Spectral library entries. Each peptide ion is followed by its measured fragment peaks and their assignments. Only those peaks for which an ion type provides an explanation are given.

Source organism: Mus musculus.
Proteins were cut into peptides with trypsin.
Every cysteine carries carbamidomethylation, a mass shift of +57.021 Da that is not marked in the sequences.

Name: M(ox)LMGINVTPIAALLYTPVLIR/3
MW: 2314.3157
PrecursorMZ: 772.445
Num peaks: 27
136.076 31 imm(Y)
143.118 8 int(GI-CO)
171.112 10 int(GI)
175.119 24 y1
183.149 19 int(PI-CO)
197.128 11 b2-CH4SO
199.180 8 int(LL-CO)
201.122 17 int(VT)
211.144 14 int(PI)
227.174 10 int(LL)
233.132 9 a2
261.125 10 b2
282.181 29 int(PIA)
353.218 15 int(PIAA)
392.167 12 b3
562.270 9 b5
597.408 44 y5
698.453 36 y6
775.389 10 b7
858.419 14 b8-H2O
859.404 8 b8-NH3
861.520 100 y7
876.427 30 b8
974.603 41 y8
1087.686 13 y9
1158.708 13 y10
1228.638 13 b12
Match probability: 90%
Other candidates: MLM(ox)GINVTPIAALLYTPVLIR (confidence 10%)

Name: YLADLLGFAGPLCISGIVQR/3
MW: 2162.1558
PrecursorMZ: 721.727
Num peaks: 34
120.081 25 imm(F)
133.043 15 imm(C(cam))
136.076 21 imm(Y)
155.081 5 int(GP)
173.128 5 int(IS-CO)
175.119 14 y1
183.149 10 int(PL-CO)
201.123 6 int(IS)
211.144 5 int(PL)
249.160 19 a2
277.154 12 b2
300.155 7 int(LAD)
303.177 8 y2
371.174 6 int(PLC)
402.246 17 y3
463.218 9 b4
515.335 7 y4
548.306 5 a5
571.820 10 y10²⁺
572.351 39 y5
576.302 9 b5
600.332 5 y11²⁺
659.383 100 y6
689.385 5 b6
746.406 5 b7
772.467 47 y7
893.477 7 b8
932.497 46 y8
964.520 5 b9
1021.538 12 b10
1045.582 9 y9
1142.633 9 y10
1199.656 11 y11
1270.686 5 y12
Match probability: 99%

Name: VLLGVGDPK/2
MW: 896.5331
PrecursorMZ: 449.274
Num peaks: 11
129.102 49 y1-H2O
130.086 13 y1-NH3
147.113 23 y1
185.165 72 a2
213.160 40 b2
226.155 13 y2-H2O
244.165 100 y2
329.145 6 int(GVGD)
515.282 6 y5
572.303 29 y6
685.388 40 y7
Match probability: 99%

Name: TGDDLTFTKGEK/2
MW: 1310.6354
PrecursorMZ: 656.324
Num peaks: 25
120.081 18 imm(F)
129.102 71 y1-H2O
130.086 24 y1-NH3
131.081 21 a2
147.113 33 y1
159.076 41 b2
230.150 14 int(TK)
249.122 12 int(TF)
274.103 32 b3
288.081 15 int(GDD)
333.178 28 y3
371.116 15 b4-H2O
389.130 56 b4
461.271 22 y4
474.217 20 a5
502.213 11 b5
562.321 27 y5
577.292 14 y10²⁺
605.804 18 y11²⁺
647.317 20 prec-H2O²⁺
709.386 54 y6
810.434 100 y7
923.515 30 y8
1038.548 22 y9
1153.561 16 y10
Match probability: 99%